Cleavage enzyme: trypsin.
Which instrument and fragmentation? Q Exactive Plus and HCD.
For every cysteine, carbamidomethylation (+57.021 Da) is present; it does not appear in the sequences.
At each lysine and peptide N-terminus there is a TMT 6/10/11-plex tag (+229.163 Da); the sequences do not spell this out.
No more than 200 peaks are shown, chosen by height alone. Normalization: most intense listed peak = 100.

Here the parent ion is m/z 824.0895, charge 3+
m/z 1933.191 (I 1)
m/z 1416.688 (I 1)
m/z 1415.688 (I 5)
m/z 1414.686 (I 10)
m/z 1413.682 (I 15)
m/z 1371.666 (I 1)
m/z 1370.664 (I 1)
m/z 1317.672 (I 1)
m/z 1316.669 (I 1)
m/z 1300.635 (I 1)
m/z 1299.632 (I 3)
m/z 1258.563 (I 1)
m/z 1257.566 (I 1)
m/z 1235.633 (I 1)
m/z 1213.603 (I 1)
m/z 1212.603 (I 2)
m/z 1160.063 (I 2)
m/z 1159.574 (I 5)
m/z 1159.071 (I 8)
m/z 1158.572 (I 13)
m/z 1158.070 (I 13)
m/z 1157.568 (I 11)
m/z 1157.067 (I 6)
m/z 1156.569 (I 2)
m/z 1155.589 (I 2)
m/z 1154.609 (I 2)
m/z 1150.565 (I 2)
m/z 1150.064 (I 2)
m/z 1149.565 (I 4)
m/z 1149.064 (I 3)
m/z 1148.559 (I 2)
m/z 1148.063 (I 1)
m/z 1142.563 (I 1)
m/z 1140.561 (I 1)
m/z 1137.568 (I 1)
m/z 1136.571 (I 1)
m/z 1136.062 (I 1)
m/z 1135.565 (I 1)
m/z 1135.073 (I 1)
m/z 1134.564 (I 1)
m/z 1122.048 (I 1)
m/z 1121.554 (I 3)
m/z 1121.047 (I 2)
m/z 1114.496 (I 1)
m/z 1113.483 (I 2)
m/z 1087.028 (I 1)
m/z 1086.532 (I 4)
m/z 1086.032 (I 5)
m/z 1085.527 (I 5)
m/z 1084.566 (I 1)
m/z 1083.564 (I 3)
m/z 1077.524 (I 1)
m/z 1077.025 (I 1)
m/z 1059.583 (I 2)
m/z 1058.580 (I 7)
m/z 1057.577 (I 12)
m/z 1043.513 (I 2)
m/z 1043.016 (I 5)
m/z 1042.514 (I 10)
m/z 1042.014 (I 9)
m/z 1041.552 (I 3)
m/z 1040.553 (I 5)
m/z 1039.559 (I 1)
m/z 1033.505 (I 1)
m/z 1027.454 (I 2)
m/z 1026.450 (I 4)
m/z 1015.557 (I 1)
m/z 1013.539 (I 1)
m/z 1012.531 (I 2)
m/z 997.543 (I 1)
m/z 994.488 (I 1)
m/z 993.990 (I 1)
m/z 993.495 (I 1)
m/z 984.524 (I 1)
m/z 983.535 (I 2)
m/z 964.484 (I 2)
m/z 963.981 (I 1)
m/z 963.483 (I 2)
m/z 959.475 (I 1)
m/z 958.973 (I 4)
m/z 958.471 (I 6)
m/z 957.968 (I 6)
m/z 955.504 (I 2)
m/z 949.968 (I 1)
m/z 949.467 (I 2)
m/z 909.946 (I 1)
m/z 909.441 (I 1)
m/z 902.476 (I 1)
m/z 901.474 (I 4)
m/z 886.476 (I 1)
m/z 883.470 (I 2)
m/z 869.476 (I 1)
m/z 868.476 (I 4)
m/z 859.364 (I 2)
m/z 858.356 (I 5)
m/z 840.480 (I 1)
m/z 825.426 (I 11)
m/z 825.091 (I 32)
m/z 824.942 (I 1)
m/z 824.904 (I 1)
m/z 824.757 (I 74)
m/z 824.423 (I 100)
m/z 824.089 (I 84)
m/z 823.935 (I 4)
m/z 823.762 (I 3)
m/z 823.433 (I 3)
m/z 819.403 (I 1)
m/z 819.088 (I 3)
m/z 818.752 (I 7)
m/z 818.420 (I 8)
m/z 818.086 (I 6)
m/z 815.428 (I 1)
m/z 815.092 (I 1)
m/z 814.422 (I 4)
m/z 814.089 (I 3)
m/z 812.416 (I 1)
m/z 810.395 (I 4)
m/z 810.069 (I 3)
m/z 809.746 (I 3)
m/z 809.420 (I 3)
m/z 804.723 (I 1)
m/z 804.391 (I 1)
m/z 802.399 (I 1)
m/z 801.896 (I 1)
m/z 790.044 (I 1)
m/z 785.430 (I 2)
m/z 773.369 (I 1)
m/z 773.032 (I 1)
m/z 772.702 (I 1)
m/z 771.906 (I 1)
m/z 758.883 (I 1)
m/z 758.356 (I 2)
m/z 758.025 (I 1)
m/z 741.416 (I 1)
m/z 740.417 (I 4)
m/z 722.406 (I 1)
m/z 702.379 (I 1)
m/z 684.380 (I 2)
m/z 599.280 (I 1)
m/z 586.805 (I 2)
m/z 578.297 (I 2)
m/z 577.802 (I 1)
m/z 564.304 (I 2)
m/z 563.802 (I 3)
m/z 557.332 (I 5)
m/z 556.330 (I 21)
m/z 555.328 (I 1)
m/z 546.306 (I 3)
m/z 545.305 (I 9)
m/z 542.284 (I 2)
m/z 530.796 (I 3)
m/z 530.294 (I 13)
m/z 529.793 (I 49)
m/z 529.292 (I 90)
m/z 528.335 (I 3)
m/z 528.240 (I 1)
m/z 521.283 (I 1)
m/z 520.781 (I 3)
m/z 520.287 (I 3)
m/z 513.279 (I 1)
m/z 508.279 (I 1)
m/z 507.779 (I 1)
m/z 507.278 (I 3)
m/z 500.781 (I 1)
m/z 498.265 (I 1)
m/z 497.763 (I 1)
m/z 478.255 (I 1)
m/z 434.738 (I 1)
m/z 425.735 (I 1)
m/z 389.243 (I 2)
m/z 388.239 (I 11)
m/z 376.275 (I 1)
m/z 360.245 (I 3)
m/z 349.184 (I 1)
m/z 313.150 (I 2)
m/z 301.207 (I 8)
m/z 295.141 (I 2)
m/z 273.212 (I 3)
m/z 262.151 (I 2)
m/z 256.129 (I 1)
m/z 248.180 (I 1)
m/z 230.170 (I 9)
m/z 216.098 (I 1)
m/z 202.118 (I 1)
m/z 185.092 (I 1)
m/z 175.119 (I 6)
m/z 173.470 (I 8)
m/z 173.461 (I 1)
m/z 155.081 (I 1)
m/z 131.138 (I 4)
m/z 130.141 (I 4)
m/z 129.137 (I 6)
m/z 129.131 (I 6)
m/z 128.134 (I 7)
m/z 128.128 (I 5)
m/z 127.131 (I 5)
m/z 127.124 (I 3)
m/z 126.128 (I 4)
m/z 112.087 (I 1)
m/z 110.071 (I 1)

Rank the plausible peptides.
ASPAPSQSGAASGN[Deamidated]GPTTRPVSSR, very strong, 99%

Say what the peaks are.
m/z 175.119: y1
m/z 262.151: y2
m/z 349.184: y3
m/z 545.305: y5
m/z 500.781: y9++
m/z 1057.577: y10
m/z 529.292: y10++
m/z 586.805: y11++
m/z 1316.669: y13
m/z 801.896: y17++
m/z 909.441: y19++
m/z 957.968: y20++
m/z 993.495: y21++
m/z 1042.014: y22++
m/z 1085.527: y23++
m/z 301.207: b1
m/z 388.239: b2
m/z 556.330: b4
m/z 740.417: b6
m/z 868.476: b7
m/z 955.504: b8
m/z 1012.531: b9
m/z 1083.564: b10
m/z 1154.609: b11
m/z 1413.682: b14
m/z 963.483: b19++
m/z 684.380: y6-NH3
m/z 785.430: y7-NH3
m/z 886.476: y8-NH3
m/z 983.535: y9-NH3
m/z 1039.559: y10-H2O
m/z 1040.553: y10-NH3
m/z 520.287: y10-H2O++
m/z 520.781: y10-NH3++
m/z 577.802: y11-H2O++
m/z 578.297: y11-NH3++
m/z 1212.603: y12-NH3
m/z 1299.632: y13-NH3
m/z 1370.664: y14-NH3
m/z 1033.505: y22-NH3++
m/z 1077.025: y23-NH3++
m/z 722.406: b6-H2O
m/z 1137.568: b11-NH3
m/z 273.212: a1
m/z 360.245: a2
m/z 528.335: a4
m/z 840.480: a7
m/z 818.086: p-H2O+++
m/z 824.089: p+++
m/z 1235.633: p++
m/z 155.081: int GP
m/z 185.092: int SP
m/z 216.098: int SQ
m/z 256.129: int SPA
m/z 295.141: int PSQ-H2O
m/z 313.150: int PSQ
m/z 528.240: int PSQSGA
m/z 112.087: imm. R-NH3
m/z 230.170: cleaved tag
m/z 126.128: reporter
m/z 127.124: reporter
m/z 127.131: reporter
m/z 128.128: reporter
m/z 128.134: reporter
m/z 129.131: reporter
m/z 129.137: reporter
m/z 130.141: reporter
m/z 131.138: reporter
m/z 389.243: b2 isotope
m/z 521.283: y10-NH3++ isotope
m/z 529.793: y10++ isotope
m/z 530.294: y10++ 2nd isotope
m/z 530.796: y10++ 3rd isotope
m/z 546.306: y5 isotope
m/z 557.332: b4 isotope
m/z 741.416: b6 isotope
m/z 802.399: y17++ isotope
m/z 818.420: p-H2O+++ isotope
m/z 818.752: p-H2O+++ 2nd isotope
m/z 819.088: p-H2O+++ 3rd isotope
m/z 824.423: p+++ isotope
m/z 824.757: p+++ 2nd isotope
m/z 825.091: p+++ 3rd isotope
m/z 869.476: b7 isotope
m/z 909.946: y19++ isotope
m/z 958.471: y20++ isotope
m/z 958.973: y20++ 2nd isotope
m/z 959.475: y20++ 3rd isotope
m/z 963.981: b19++ isotope
m/z 964.484: b19++ 2nd isotope
m/z 993.990: y21++ isotope
m/z 994.488: y21++ 2nd isotope
m/z 1013.539: b9 isotope
m/z 1041.552: y10-NH3 isotope
m/z 1042.514: y22++ isotope
m/z 1043.016: y22++ 2nd isotope
m/z 1043.513: y22++ 3rd isotope
m/z 1058.580: y10 isotope
m/z 1059.583: y10 2nd isotope
m/z 1077.524: y23-NH3++ isotope
m/z 1084.566: b10 isotope
m/z 1086.032: y23++ isotope
m/z 1086.532: y23++ 2nd isotope
m/z 1087.028: y23++ 3rd isotope
m/z 1213.603: y12-NH3 isotope
m/z 1300.635: y13-NH3 isotope
m/z 1317.672: y13 isotope
m/z 1371.666: y14-NH3 isotope
m/z 1414.686: b14 isotope
m/z 1415.688: b14 2nd isotope
m/z 1416.688: b14 3rd isotope

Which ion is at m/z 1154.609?
You are looking at b11 at m/z 1154.609, which corresponds to the first 11 residues (ASPAPSQSGAA), charge 1+.

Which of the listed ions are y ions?
y1, y2, y3, y5, y9, y10, y11, y13, y17, y19, y20, y21, y22 and y23.